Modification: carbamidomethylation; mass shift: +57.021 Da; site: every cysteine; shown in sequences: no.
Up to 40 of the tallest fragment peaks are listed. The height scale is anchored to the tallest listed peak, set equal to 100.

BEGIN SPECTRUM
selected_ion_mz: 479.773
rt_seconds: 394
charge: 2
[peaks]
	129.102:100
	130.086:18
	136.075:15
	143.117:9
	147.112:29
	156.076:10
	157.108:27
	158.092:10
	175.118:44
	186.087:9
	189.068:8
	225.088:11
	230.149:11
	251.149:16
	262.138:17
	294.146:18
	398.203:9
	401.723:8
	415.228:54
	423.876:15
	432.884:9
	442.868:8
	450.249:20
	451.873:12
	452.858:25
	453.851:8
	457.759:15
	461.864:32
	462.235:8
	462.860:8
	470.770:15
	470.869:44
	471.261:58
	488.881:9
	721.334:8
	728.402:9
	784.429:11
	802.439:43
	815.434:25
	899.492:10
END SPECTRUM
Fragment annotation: -
Shortlist: not identified

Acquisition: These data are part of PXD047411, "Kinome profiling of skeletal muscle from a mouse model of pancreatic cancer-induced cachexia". Organism of origin: Mus musculus. Sample details: strain: C57BL/6J; material: quadriceps muscle; extract: multiplexed kinase inhibitor bead enrichment. Digestion protease: trypsin. Instrument used: Q Exactive HF. Fragmentation used: HCD.